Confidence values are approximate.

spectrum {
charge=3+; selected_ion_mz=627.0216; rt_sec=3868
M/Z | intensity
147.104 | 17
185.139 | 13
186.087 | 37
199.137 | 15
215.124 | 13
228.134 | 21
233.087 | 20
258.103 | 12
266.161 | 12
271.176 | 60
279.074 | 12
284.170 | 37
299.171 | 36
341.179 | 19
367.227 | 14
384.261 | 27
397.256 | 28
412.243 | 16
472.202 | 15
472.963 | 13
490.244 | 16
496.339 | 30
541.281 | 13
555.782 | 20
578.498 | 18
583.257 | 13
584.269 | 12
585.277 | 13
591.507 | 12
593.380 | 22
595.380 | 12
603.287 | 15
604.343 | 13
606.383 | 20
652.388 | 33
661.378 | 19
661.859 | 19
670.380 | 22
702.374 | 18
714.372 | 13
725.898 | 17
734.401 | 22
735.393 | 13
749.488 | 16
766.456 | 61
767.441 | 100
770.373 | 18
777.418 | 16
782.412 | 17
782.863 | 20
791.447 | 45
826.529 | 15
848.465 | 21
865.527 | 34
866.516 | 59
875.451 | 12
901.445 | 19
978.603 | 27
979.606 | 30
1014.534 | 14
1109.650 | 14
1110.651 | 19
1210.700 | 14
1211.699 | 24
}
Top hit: AGGLLEQTMLVNGVVLHK, probability 99%
Modified residues: none
Theoretical neutral mass: 1878.0397 Da
Intensity explained: 34%
Bond coverage: 10 of 17
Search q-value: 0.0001
Protein: T-complex protein 1 subunit epsilon (TGME49_202370, S8F368)
Protein positions: 211-228
Observed mass: 1878.043 Da
Stretches of unproven order: A1-G3, E6-Q7, N12-V15, H17-K18
Peaks accounted for:
* 284.170 = y2
* 397.256 = y3
* 766.456 = y7
* 865.527 = y8
* 978.603 = y9
* 1109.650 = y10
* 1210.700 = y11
* 734.401 = y13++
* 186.087 = b3
* 299.171 = b4
* 901.445 = b9
* 1014.534 = b10
* 266.161 = y2-H2O
* 271.176 = a4
* 228.134 = internal GGL
* 979.606 = y9 isotope
* 1110.651 = y10 isotope

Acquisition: The analysed material came from Toxoplasma gondii ME49. Experimental condition: extract: streptavidin enrichment of biotinylated proteins, in-gel tryptic digest. For digestion, trypsin was used.